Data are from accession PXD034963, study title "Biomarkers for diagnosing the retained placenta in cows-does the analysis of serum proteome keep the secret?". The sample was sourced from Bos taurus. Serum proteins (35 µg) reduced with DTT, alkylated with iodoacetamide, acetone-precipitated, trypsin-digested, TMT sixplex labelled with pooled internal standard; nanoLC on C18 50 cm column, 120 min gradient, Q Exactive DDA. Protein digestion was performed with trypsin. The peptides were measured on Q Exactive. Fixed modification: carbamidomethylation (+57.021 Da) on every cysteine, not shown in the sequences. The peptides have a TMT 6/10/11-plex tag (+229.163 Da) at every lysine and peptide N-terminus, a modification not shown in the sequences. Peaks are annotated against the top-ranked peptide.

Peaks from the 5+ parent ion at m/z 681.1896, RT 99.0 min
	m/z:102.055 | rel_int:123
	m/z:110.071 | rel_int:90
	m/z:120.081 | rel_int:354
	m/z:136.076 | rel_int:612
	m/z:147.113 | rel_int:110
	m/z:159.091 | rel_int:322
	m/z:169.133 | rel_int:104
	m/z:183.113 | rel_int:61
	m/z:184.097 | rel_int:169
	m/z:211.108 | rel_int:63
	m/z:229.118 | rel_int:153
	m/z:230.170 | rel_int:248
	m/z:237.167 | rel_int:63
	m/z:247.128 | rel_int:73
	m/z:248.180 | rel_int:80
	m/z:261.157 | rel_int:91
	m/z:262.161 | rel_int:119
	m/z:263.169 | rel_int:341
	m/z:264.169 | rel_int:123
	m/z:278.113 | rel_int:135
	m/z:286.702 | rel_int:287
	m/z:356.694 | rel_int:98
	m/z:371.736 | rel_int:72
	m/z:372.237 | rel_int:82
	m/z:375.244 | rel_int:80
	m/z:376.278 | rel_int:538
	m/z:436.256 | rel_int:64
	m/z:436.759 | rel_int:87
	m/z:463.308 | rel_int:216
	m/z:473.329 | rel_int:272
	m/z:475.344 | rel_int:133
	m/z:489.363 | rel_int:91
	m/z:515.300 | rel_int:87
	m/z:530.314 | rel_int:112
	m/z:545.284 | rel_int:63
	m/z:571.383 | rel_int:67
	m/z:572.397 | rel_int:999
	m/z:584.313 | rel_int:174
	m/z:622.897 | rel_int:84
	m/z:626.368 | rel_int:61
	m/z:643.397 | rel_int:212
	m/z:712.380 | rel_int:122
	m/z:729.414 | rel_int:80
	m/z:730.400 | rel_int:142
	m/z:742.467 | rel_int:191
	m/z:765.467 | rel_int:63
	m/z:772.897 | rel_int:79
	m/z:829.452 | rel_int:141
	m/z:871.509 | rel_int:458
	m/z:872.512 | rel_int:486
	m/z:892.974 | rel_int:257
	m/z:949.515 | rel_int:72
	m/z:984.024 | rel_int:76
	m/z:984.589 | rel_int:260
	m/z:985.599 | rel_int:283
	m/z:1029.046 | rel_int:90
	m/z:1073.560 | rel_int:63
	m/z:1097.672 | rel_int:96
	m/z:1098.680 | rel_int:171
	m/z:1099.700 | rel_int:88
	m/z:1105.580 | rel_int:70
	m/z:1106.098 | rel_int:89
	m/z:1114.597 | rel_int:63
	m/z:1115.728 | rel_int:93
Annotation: y3 (572.397), Imm-Y (136.076), y1 (376.278), y3 2+ (286.702), b14 2+ (892.974), whole tag (230.170), b5 (730.400), b6 (829.452), y2 (475.344), Imm-E (102.055), b5-H2O (712.380), internal-LLM[Oxidation]R (530.314), b3 (515.300), b16-H2O 2+ (984.024), b15 2+ (949.515), b19-H2O 2+ (1105.580), b19 2+ (1114.597)
Rank 1: AVDQSVLLM[Oxidation]RPEAELSAATVYNLLPVK - high
Share of listed intensity explained: 38%; Bond coverage: 9 of 26; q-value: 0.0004; Protein: Alpha-2-macroglobulin (A2M, Q7SIH1); Location: 599-625; Taxon: Bos taurus; Precursor neutral mass: 3400.912 Da